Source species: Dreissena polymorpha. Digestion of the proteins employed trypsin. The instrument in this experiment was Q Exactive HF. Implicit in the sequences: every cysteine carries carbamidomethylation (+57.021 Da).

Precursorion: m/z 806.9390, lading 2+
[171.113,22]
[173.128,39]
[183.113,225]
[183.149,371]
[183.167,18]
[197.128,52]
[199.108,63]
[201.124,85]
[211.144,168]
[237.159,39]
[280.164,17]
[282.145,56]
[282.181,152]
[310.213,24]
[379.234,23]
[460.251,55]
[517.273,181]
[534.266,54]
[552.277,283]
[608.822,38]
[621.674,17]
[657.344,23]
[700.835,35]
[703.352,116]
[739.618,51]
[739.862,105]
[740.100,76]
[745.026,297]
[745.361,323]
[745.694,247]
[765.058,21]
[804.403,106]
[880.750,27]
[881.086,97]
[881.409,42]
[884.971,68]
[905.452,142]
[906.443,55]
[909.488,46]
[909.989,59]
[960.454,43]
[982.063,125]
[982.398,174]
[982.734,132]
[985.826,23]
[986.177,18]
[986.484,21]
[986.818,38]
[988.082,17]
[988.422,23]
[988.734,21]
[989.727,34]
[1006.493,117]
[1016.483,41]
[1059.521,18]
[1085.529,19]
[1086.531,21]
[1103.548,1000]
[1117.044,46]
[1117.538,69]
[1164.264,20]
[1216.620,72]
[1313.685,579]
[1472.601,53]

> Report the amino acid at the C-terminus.
Arginine, written R.

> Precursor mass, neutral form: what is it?
From (m/z − 1.00728) × 2 we get 1611.863 Da.

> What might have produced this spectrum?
{"VTVPLPTTTWGPSTR": "99%"}

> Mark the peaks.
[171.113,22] [int. PT-CO]
[173.128,39] [a2]
[183.113,225] [b2-H2O]
[183.149,371] [int. PL-CO]
[183.167,18] [n/a]
[197.128,52] [int. VP]
[199.108,63] [int. PT]
[201.124,85] [b2]
[211.144,168] [int. PL]
[237.159,39] [n/a]
[280.164,17] [n/a]
[282.145,56] [n/a]
[282.181,152] [b3-H2O]
[310.213,24] [int. VPL]
[379.234,23] [b4-H2O]
[460.251,55] [y4]
[517.273,181] [y5]
[534.266,54] [n/a]
[552.277,283] [y10++]
[608.822,38] [y11++]
[621.674,17] [n/a]
[657.344,23] [y12++]
[700.835,35] [n/a]
[703.352,116] [y6]
[739.618,51] [n/a]
[739.862,105] [n/a]
[740.100,76] [n/a]
[745.026,297] [n/a]
[745.361,323] [n/a]
[745.694,247] [n/a]
[765.058,21] [n/a]
[804.403,106] [y7]
[880.750,27] [n/a]
[881.086,97] [n/a]
[881.409,42] [n/a]
[884.971,68] [n/a]
[905.452,142] [y8]
[906.443,55] [n/a]
[909.488,46] [n/a]
[909.989,59] [n/a]
[960.454,43] [n/a]
[982.063,125] [n/a]
[982.398,174] [n/a]
[982.734,132] [n/a]
[985.826,23] [n/a]
[986.177,18] [n/a]
[986.484,21] [n/a]
[986.818,38] [n/a]
[988.082,17] [n/a]
[988.422,23] [n/a]
[988.734,21] [n/a]
[989.727,34] [n/a]
[1006.493,117] [y9]
[1016.483,41] [n/a]
[1059.521,18] [n/a]
[1085.529,19] [y10-H2O]
[1086.531,21] [y10-NH3]
[1103.548,1000] [y10]
[1117.044,46] [n/a]
[1117.538,69] [n/a]
[1164.264,20] [n/a]
[1216.620,72] [n/a]
[1313.685,579] [y12]
[1472.601,53] [n/a]

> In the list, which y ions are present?
y4, y5, y6, y7, y8, y9, y10, y11 and y12.